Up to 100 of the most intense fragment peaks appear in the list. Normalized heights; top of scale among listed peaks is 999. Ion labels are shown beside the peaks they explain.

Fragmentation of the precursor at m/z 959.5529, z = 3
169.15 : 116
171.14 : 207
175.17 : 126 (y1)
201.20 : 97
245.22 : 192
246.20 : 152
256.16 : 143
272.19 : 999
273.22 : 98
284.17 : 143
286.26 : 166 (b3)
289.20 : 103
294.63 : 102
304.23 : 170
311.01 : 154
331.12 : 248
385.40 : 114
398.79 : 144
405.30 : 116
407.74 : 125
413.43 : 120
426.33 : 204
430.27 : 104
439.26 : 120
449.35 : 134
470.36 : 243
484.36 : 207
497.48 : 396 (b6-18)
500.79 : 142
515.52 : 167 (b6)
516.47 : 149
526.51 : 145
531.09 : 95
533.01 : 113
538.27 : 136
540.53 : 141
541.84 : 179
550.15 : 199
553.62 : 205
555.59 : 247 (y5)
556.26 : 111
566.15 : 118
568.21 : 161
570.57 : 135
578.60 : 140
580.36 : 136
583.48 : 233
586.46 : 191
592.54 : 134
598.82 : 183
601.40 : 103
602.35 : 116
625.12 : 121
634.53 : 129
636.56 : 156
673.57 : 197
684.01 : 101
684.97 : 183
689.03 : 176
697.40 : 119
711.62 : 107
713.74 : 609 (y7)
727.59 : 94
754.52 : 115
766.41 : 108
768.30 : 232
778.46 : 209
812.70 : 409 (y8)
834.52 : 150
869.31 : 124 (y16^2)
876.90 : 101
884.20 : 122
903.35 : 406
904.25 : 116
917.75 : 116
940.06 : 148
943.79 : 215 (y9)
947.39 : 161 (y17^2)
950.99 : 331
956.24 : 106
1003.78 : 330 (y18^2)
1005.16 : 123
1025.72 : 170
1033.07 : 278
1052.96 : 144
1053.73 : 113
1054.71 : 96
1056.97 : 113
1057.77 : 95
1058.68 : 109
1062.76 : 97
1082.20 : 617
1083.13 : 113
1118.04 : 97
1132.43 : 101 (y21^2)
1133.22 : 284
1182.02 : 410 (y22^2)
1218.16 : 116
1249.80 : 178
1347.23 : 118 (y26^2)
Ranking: {"ALTSAAVTGVLRPILQEVNMVSAPVIAR": "99%"}
Chemical formula: C127H222N36O37S; Error: +1.8 ppm; Matched intensity: 20%; Bond coverage: 12 of 27; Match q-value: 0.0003

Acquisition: The sample is from Methylorubrum extorquens PA1. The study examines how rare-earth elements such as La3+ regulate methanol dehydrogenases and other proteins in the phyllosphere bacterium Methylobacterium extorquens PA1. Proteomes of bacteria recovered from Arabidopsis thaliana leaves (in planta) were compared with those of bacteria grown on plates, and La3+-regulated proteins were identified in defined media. Sample details: strain: PA1; material: bacterial cells. Digestion: trypsin. Acquisition: HCD on Orbitrap Fusion. Fragments were measured at unit resolution, so match them within 0.5 m/z.